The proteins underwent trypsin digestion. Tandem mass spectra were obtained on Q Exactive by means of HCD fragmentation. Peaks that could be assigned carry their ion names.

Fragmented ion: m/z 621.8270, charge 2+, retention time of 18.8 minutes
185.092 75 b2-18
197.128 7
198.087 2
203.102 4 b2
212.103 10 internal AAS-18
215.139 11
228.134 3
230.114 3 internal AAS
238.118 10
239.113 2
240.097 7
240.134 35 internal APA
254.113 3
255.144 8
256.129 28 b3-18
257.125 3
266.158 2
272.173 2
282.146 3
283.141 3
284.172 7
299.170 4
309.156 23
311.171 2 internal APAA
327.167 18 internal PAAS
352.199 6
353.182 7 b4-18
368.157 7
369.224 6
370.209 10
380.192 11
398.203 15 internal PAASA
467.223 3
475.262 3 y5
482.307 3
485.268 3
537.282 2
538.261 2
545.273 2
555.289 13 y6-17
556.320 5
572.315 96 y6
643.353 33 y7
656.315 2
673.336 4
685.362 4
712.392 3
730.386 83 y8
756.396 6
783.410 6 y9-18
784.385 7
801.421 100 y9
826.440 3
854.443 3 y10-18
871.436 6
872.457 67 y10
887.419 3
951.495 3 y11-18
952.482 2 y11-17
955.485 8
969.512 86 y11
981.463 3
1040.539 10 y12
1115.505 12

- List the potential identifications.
  TTAPAASAPSAAAR (99%)
Likely also present: KC[Carbamidomethyl]ESQELPPR, 2+, precursor 622.31. Ions: y2 272.173, y3 369.224, y4 482.307, y7 826.440, y8 955.485